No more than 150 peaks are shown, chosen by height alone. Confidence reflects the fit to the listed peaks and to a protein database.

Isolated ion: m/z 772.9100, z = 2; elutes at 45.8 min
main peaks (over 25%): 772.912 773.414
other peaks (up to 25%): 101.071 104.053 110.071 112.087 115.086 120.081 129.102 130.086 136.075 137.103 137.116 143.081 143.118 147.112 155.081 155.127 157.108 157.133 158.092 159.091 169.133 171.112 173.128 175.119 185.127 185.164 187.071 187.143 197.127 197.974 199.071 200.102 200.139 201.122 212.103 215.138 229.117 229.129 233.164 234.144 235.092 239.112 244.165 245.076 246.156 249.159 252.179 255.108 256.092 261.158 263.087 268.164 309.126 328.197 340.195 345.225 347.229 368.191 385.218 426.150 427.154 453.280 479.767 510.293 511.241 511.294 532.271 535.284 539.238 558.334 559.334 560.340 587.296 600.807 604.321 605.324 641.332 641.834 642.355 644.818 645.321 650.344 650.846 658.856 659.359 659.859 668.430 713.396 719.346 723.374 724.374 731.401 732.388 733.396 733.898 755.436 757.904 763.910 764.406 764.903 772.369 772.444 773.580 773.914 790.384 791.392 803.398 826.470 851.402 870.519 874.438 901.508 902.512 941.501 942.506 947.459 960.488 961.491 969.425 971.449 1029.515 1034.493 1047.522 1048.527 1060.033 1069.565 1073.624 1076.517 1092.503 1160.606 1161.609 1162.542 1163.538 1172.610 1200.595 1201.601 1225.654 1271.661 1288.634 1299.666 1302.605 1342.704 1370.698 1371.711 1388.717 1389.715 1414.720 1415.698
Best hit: LDRLSGLADQMVAR (confidence 0.99)
Calculated monoisotopic mass: 1543.8141 Da | Error: -5.6 ppm | Matched intensity: 74%
Peak annotations: 101.071 = imm. Q | 104.053 = imm. M | 112.087 = imm. R-NH3 | 143.118 = int. GL-CO | 157.108 = y1-H2O | 157.133 = int. LA-CO | 158.092 = y1-NH3 | 171.112 = int. GL | 175.119 = y1 | 185.127 = int. LA | 187.071 = int. AD | 201.122 = a2 | 229.117 = b2 | 229.129 = y2-NH3 | 246.156 = y2 | 328.197 = y3-NH3 | 345.225 = y3 | 368.191 = b3-NH3 | 385.218 = b3 | 535.284 = b10(2+) | 587.296 = y5-NH3 | 600.807 = b11(2+) | 604.321 = y5 | 605.324 = y5 isotope | 641.332 = b12-H2O(2+) | 641.834 = b12-H2O(2+) isotope | 642.355 = b6 | 650.344 = b12(2+) | 650.846 = b12(2+) isotope | 658.856 = y12(2+) | 659.359 = y12(2+) isotope | 659.859 = y12(2+) 2nd isotope | 719.346 = y6 | 755.436 = b7 | 763.910 = parent-H2O(2+) | 764.406 = parent-H2O(2+) isotope | 764.903 = parent-H2O(2+) 2nd isotope | 772.912 = parent(2+) | 773.414 = parent(2+) isotope | 773.914 = parent(2+) 2nd isotope | 790.384 = y7 | 791.392 = y7 isotope | 826.470 = b8 | 941.501 = b9 | 942.506 = b9 isotope | 960.488 = y9 | 961.491 = y9 isotope | 1029.515 = y10-H2O | 1047.522 = y10 | 1048.527 = y10 isotope | 1069.565 = b10 | 1160.606 = y11 | 1161.609 = y11 isotope | 1172.610 = a11 | 1200.595 = b11 | 1201.601 = b11 isotope | 1299.666 = b12 | 1342.704 = a13 | 1370.698 = b13 | 1371.711 = b13 isotope | 1414.720 = y13-NH3

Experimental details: The sample was obtained from Homo sapiens. The study maps arginine methylation sites across the human proteome in HEK293 cells. Methyl-arginine peptides were enriched from lysates prepared with guanidine hydrochloride or RIPA buffer in two experiments, each fractionated into 14 fractions. SILAC experiments compared knockdown of PRMT1, PRMT4 or PRMT5, or treatment with an EPZ PRMT inhibitor, against control cells at proteome and methyl-peptide level. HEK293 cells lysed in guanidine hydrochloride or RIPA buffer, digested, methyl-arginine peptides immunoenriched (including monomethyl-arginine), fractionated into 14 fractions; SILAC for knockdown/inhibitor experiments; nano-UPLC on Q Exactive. Sample details: strain: HEK293; material: cells; extract: total proteome; method: SILAC labelling; fraction: 04. The protease here was trypsin. Precursors were fragmented using HCD.